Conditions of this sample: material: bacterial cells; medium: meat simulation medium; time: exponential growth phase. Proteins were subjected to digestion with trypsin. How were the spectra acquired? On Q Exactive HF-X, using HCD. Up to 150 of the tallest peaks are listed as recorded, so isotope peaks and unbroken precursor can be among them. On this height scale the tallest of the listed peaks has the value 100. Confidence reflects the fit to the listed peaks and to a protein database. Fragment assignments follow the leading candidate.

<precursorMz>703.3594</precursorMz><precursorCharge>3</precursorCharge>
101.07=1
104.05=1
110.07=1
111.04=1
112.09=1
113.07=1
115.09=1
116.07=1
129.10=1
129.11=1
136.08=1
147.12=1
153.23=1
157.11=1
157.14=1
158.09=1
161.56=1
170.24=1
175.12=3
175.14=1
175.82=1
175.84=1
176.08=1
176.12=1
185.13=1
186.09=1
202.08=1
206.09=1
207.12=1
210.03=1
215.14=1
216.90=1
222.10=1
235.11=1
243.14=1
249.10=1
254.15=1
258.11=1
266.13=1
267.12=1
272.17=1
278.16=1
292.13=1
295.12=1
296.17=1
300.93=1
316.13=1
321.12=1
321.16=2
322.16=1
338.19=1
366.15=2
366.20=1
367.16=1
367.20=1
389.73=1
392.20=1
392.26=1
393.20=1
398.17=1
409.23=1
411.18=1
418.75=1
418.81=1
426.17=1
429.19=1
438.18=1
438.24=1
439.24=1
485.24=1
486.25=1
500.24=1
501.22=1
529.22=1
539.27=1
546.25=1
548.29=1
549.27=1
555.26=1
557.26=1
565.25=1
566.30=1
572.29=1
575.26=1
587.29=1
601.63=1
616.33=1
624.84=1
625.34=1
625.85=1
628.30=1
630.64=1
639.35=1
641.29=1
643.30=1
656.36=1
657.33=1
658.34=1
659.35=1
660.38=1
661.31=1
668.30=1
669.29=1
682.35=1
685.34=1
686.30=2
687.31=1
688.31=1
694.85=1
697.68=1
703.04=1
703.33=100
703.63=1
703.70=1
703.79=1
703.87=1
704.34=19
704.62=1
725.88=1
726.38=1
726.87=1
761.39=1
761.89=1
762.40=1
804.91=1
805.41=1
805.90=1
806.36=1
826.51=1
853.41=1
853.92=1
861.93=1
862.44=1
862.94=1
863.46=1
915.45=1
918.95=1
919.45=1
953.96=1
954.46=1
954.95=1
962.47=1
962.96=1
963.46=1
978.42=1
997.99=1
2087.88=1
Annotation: imm. M = 104.05; imm. H = 110.07; imm. R-NH3 = 112.09; imm. R = 129.11; y1-H2O = 157.11; a2 = 157.14; y1-NH3 = 158.09; y1 = 175.12; b2 = 185.13; b3-H2O = 254.15; b3 = 272.17; internal SNN = 316.13; y6 2+ = 389.73; b6 = 587.29; y10-NH3 2+ = 616.33; y10 2+ = 624.84; y10 2+ iso1 = 625.34; y10 2+ iso2 = 625.85; b7-NH3 = 641.29; y11 2+ = 682.35; precursor-NH3 3+ = 697.68; y12 2+ = 725.88; y12 2+ iso1 = 726.38; y12 2+ iso2 = 726.87; y13 2+ = 761.39; y13 2+ iso1 = 761.89; y13 2+ iso2 = 762.40; y14 2+ = 804.91; y14 2+ iso1 = 805.41; y15-NH3 2+ = 853.41; y15-NH3 2+ iso1 = 853.92; y15 2+ = 861.93; y16 2+ = 918.95; y16 2+ iso1 = 919.45; y17-NH3 2+ = 953.96; y17-NH3 2+ iso1 = 954.46; y17 2+ = 962.47; y17 2+ iso1 = 962.96; y17 2+ iso2 = 963.46; y18 2+ = 997.99
Proposed sequence: LASNNSASDPMLENRPVHR
Assignment confidence: firm, 99%
Modified residues: none
Formula: C86H142N30O30S
Calculated monoisotopic mass: 2107.0229 Da
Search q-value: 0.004
Taxon: Brochothrix thermosphacta
Neutral mass: 2107.056 Da
Peptide ends: one end was not made by the enzyme
Order taken from the database: P10-E13, N14-H18